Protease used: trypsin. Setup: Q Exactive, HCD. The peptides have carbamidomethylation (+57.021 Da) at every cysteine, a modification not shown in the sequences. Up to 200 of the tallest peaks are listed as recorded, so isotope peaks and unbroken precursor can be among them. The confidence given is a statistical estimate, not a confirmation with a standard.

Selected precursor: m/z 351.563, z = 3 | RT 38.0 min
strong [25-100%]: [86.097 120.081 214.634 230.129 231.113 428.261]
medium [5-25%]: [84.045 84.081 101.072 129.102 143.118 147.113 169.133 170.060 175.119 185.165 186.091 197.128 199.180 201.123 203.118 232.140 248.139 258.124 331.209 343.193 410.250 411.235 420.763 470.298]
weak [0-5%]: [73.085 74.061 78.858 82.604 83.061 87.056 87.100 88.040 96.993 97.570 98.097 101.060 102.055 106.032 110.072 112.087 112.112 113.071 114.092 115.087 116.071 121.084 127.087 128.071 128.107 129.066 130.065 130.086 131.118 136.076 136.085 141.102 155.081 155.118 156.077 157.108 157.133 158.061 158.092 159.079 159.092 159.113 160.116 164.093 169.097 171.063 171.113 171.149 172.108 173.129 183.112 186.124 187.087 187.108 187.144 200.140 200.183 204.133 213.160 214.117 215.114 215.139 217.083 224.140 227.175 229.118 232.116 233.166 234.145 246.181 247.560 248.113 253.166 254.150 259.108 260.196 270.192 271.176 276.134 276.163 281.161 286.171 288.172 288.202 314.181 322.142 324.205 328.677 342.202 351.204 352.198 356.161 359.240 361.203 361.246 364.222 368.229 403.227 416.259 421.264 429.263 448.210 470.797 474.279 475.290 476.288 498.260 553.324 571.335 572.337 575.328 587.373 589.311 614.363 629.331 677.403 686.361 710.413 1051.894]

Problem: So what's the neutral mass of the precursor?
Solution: 1051.667 Da = 3 × (m/z − 1.00728).

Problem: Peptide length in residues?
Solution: Residues: 8.

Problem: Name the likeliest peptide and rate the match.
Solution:
- LVLRPWIR	0.99

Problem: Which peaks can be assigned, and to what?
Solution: imm L/I = 86.10 | imm L/I isotope = 87.10 | imm R-NH3 = 112.09 | y1-H2O = 157.11 | y1-NH3 = 158.09 | imm W = 159.09 | y1 = 175.12 | a2 = 185.17 | b2 = 213.16 | b4-NH3^2 = 233.17 | y2-H2O = 270.19 | y2-NH3 = 271.18 | y4^2 = 286.17 | y2 = 288.20 | y5^2 = 364.22 | y6^2 = 420.76 | y6^2 isotope = 421.26 | y7^2 = 470.30 | y7^2 isotope = 470.80 | y3 = 474.28 | y4-H2O = 553.32 | y4 = 571.34 | y4 isotope = 572.34 | y5-NH3 = 710.41

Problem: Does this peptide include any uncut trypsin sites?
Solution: No missed cleavages.